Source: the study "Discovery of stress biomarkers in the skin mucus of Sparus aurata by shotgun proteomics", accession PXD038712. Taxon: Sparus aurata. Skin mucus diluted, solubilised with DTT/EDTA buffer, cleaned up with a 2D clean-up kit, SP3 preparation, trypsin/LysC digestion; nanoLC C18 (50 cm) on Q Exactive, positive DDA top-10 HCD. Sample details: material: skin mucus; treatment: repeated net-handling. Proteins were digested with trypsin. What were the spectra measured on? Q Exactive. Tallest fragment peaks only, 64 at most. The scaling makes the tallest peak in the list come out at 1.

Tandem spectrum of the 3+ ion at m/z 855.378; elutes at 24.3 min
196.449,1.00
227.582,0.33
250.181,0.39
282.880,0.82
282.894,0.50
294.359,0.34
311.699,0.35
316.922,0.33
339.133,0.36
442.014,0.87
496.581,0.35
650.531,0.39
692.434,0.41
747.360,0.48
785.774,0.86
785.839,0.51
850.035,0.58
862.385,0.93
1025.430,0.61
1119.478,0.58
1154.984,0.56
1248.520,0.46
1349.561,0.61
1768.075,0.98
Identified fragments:
mz,ion
747.36,y7
862.39,y8
1119.48,y10
1248.52,y11
1349.56,y12
1025.43,y19²⁺
Top hit: KQEEAEGEADKTEEQDEEAGSVR (prob. 90%)
PTMs: none
Formula: C101H162N30O48
Calculated mass: 2563.1158 Da
Matched intensity: 27%
Bond coverage: 6 of 22
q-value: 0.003
Protein match: E3 UFM1-protein ligase 1 (UFL1, A0A671U920)
Location: 751-773
Organism: Sparus aurata
Observed mass: 2563.112 Da
Order not fixed by the main ion series: K1-E4, A5-K11, E14-Q15, E17-R23